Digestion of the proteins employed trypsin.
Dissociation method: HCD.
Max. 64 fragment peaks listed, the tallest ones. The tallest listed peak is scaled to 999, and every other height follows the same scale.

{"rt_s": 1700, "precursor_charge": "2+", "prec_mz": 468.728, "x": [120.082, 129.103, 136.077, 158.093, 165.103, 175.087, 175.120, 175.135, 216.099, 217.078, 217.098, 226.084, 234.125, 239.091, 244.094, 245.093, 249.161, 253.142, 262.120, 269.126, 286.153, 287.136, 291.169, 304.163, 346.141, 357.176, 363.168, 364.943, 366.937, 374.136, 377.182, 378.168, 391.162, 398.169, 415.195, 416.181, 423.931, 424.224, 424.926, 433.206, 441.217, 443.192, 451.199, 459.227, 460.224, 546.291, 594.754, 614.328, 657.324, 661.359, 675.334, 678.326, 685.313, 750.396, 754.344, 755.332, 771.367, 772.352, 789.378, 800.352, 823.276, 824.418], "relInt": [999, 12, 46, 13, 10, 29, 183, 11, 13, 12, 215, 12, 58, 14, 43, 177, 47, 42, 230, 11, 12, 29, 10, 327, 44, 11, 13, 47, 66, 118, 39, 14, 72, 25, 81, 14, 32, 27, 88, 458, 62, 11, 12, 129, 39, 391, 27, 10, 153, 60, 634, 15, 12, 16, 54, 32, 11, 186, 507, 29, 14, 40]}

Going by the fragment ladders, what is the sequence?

For the precursor at m/z 468.728 in charge state 2+, the neutral mass is 935.441 Da.

The y ladder begins at 19.018 (water plus a proton) and is read from the C-terminus:
y1 175.120: +156.102 = R
y2 304.163: +129.043 = E
y3 433.206: +129.043 = E
y4 546.291: +113.085 = L/I
y5 675.334: +129.043 = possibly E
y6 789.378: +114.044 = N
MH+ minus the last y ion: 147.07 = F

b series, N-terminal residue first, counted from a proton (1.007):
b2 262.120: +261.113 = possibly F + N
b3 391.162: +129.042 = possibly E

That gives FN[gap 129.042]LEER; these steps do not settle the rest. Leu and Ile weigh the same, so both are written L.

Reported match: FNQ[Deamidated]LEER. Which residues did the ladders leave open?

129.042 = Q[Deamidated] (calculated 129.043)
The whole peptide comes to 935.435 Da, against 935.441 measured.

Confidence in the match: confident, 99%
Interpreted peaks: 175.120 [y(1)], 304.163 [y(2)], 433.206 [y(3)], 546.291 [y(4)], 675.334 [y(5)], 789.378 [y(6)], 262.120 [b(2)], 391.162 [b(3)], 158.093 [y(1)-NH3], 286.153 [y(2)-H2O], 287.136 [y(2)-NH3], 415.195 [y(3)-H2O], 416.181 [y(3)-NH3], 657.324 [y(5)-H2O], 771.367 [y(6)-H2O], 772.352 [y(6)-NH3], 245.093 [b(2)-NH3], 374.136 [b(3)-NH3], 234.125 [a(2)], 363.168 [a(3)], 216.099 [int. NQ[Deamidated]-CO], 244.094 [int. NQ[Deamidated]], 357.176 [int. NQ[Deamidated]L], 120.082 [F immonium]